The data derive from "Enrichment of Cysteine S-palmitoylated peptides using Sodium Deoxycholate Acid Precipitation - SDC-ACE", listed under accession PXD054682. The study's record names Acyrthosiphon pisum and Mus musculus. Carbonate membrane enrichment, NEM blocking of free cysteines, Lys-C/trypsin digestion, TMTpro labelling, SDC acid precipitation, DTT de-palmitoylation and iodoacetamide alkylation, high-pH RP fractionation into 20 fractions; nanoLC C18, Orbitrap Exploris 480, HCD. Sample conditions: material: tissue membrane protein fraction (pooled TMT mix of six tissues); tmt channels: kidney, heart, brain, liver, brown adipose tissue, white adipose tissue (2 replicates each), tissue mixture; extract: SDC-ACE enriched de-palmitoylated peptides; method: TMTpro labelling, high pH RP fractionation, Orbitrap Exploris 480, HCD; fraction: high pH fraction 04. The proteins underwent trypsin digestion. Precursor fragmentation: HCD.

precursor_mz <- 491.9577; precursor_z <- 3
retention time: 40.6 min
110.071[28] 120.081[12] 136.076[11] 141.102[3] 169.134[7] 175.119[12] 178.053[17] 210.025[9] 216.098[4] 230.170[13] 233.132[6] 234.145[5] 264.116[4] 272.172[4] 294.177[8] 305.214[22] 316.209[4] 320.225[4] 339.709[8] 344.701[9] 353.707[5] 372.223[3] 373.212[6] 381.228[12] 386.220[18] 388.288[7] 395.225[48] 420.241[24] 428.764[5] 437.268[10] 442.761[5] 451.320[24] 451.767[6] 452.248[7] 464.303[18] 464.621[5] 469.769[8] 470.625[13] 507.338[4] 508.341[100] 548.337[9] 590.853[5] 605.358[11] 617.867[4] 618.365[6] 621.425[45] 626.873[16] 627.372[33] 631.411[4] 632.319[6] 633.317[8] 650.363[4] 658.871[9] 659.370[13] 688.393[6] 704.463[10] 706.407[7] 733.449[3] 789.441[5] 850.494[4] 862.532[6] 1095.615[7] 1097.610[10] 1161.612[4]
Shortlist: {"DK(tmtpro)GTM(ox)LGK(tmtpro)": "secure, 99%"}
Modified residues: a TMTpro tag on K2, oxidation on M5 and a TMTpro tag on K8
Molecular formula: C51[13C]14H114N12[15N]4O19S
Cleavages seen: 6 of 7
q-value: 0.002
Species: Mus musculus
Precursor neutral mass: 1472.851 Da
Residues whose order the peaks leave open: D1-K2
Peak annotations: 451.320 is y1 | 508.341 is y2 | 621.425 is y3 | 548.337 is b2 | 605.358 is b3 | 706.407 is b4 | 353.707 is b4(2+) | 704.463 is y4-CH4SO | 862.532 is y6-CH4SO | 294.177 is b3-H2O(2+) | 688.393 is b4-H2O | 344.701 is b4-H2O(2+) | 789.441 is b5-CH4SO | 470.625 is parent-CH4SO(3+) | 305.214 is intact tag